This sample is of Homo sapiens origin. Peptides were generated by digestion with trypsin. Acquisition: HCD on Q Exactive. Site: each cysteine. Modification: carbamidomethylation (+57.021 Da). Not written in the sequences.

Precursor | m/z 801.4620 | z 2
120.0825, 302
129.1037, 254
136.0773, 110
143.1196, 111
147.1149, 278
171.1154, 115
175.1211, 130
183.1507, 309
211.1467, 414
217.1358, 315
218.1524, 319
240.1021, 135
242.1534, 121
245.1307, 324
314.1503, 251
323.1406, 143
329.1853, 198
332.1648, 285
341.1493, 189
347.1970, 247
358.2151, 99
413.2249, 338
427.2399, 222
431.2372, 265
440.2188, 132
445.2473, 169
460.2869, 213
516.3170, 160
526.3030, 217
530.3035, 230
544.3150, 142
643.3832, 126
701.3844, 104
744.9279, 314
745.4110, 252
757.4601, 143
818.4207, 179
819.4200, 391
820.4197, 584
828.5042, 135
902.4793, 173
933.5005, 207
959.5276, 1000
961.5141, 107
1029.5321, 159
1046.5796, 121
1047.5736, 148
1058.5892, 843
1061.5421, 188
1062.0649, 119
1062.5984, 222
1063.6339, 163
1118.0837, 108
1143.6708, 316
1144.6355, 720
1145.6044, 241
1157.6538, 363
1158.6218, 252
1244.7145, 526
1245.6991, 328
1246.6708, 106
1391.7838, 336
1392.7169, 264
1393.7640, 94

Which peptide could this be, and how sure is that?
IPFSVVGSNQLIEAK - 0.99

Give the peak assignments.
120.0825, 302 [imm(F)]
129.1037, 254 [y1-H2O]
136.0773, 110 [?]
143.1196, 111 [?]
147.1149, 278 [y1]
171.1154, 115 [?]
175.1211, 130 [?]
183.1507, 309 [a2]
211.1467, 414 [b2]
217.1358, 315 [?]
218.1524, 319 [y2]
240.1021, 135 [?]
242.1534, 121 [?]
245.1307, 324 [?]
314.1503, 251 [int PFS-H2O]
323.1406, 143 [?]
329.1853, 198 [y3-H2O]
332.1648, 285 [int PFS]
341.1493, 189 [?]
347.1970, 247 [y3]
358.2151, 99 [b3]
413.2249, 338 [?]
427.2399, 222 [b4-H2O]
431.2372, 265 [?]
440.2188, 132 [?]
445.2473, 169 [b4]
460.2869, 213 [y4]
516.3170, 160 [?]
526.3030, 217 [b5-H2O]
530.3035, 230 [int PFSVV]
544.3150, 142 [b5]
643.3832, 126 [b6]
701.3844, 104 [?]
744.9279, 314 [?]
745.4110, 252 [?]
757.4601, 143 [?]
818.4207, 179 [?]
819.4200, 391 [?]
820.4197, 584 [?]
828.5042, 135 [?]
902.4793, 173 [y8]
933.5005, 207 [?]
959.5276, 1000 [y9]
961.5141, 107 [?]
1029.5321, 159 [b10]
1046.5796, 121 [?]
1047.5736, 148 [?]
1058.5892, 843 [y10]
1061.5421, 188 [?]
1062.0649, 119 [?]
1062.5984, 222 [?]
1063.6339, 163 [?]
1118.0837, 108 [?]
1143.6708, 316 [?]
1144.6355, 720 [?]
1145.6044, 241 [?]
1157.6538, 363 [y11]
1158.6218, 252 [?]
1244.7145, 526 [y12]
1245.6991, 328 [?]
1246.6708, 106 [?]
1391.7838, 336 [y13]
1392.7169, 264 [?]
1393.7640, 94 [?]

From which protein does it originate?
Septin-2 (SEPTIN2, Q15019), residues 235 to 249.

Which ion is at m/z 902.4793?
The peak at m/z 902.4793 comes from y8, that is, the last 8 residues (SNQLIEAK), charge 1+.

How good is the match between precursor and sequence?
Taking 801.4485 as the calculated m/z, the error equals +16.8 ppm.

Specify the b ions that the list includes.
b2, b3, b4, b5, b6 and b10.